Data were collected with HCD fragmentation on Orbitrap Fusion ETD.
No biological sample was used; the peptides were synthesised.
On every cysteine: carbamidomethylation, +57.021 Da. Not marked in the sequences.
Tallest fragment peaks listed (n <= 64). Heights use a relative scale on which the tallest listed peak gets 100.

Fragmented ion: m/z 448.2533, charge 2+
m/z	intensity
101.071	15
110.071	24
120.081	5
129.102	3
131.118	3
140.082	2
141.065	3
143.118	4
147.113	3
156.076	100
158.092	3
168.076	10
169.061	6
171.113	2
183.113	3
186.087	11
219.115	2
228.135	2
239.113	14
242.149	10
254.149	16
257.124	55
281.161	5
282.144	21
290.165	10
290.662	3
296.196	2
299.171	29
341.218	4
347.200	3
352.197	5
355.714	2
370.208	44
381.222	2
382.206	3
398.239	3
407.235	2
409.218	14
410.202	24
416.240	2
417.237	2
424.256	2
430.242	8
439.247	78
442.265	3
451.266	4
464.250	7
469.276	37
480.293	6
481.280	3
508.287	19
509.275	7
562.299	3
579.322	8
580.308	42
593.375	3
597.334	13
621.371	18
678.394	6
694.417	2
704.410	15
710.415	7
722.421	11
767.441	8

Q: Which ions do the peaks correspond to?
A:
| m/z | ion |
|---|---|
| 156.076 | y1 |
| 257.124 | y2 |
| 370.208 | y3 |
| 469.276 | y4 |
| 597.334 | y5 |
| 710.415 | y6 |
| 355.714 | y6^2 |
| 767.441 | y7 |
| 186.087 | b2 |
| 299.171 | b3 |
| 239.113 | y2-H2O |
| 352.197 | y3-H2O |
| 451.266 | y4-H2O |
| 579.322 | y5-H2O |
| 580.308 | y5-NH3 |
| 290.165 | y5-H2O^2 |
| 347.200 | y6-NH3^2 |
| 168.076 | b2-H2O |
| 169.061 | b2-NH3 |
| 281.161 | b3-H2O |
| 282.144 | b3-NH3 |
| 409.218 | b4-H2O |
| 410.202 | b4-NH3 |
| 508.287 | b5-H2O |
| 509.275 | b5-NH3 |
| 621.371 | b6-H2O |
| 722.421 | b7-H2O |
| 101.071 | a1 |
| 158.092 | a2 |
| 439.247 | precursor-H2O^2 |
| 143.118 | int GL-CO |
| 171.113 | int GL |
| 228.135 | int QV |
| 242.149 | int LQ |
| 341.218 | int LQV |
| 398.239 | int GLQV |
| 442.265 | int QVLT |
| 110.071 | Imm-H |
| 290.662 | y5-H2O^2 M+1 |

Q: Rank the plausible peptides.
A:
- QGLQVLTH | secure, 99%

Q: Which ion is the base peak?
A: The m/z 156.076 peak is y1, meaning the last residue (H), charge 1+.

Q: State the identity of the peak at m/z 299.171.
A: The ion b3 accounts for m/z 299.171: the first 3 residues (QGL), charge 1+.

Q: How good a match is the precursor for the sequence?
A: The m/z should be 448.2534 in theory, so the error is -0.3 ppm.